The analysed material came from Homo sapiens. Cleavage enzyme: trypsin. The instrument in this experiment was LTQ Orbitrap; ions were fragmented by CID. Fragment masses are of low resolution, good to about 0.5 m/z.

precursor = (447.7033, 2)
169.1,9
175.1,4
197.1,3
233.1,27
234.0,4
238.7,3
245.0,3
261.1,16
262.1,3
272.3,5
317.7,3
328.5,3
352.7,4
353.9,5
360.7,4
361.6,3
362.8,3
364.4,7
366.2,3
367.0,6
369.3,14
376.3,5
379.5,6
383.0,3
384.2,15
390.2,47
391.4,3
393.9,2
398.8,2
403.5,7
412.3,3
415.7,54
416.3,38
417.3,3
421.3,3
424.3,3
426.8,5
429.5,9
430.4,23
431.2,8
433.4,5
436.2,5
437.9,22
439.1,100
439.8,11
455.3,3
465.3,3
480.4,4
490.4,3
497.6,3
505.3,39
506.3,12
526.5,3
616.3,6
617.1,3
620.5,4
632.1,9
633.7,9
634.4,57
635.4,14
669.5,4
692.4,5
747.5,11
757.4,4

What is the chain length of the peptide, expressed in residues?
7 residues in total.

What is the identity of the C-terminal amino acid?
R = arginine.

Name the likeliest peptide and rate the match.
* M[Oxidation]LEDSQR (confidence 0.98)

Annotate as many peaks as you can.
y4+ (505.3), y5+ (634.4), y6+ (747.5), b2+ (261.1), y5-H2O+ (616.3), a2+ (233.1), y3+ or b3+ (390.2), prec-H2O++ (439.1), y4+ 13C (506.3), y5+ 13C (635.4)

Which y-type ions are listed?
y4, y5 and y6.